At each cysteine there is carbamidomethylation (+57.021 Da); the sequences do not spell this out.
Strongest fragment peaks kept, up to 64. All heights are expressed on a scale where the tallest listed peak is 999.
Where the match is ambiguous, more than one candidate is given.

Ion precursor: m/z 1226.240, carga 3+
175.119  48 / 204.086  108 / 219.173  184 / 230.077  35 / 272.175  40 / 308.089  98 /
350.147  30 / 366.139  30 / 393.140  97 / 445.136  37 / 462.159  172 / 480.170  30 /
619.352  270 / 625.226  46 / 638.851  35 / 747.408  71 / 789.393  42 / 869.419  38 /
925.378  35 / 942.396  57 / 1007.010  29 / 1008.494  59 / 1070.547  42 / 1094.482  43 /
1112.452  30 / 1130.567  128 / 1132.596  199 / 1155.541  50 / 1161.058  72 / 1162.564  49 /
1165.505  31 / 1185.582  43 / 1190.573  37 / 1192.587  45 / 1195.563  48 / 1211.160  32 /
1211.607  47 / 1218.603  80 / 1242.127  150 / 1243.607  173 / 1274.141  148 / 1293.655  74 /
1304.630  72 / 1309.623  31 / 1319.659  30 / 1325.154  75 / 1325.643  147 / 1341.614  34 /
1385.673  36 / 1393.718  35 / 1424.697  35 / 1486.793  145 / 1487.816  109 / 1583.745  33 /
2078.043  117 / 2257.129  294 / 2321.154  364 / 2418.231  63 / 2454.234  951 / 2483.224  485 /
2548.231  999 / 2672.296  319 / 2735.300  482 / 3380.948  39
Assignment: no confident match

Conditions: Species of origin: Homo sapiens. Sample details: material: kidney glomeruli (laser-microdissected, FFPE biopsy); clinical group: primary focal segmental glomerulosclerosis. Protein digestion was performed with trypsin. The measurements were made on Q Exactive.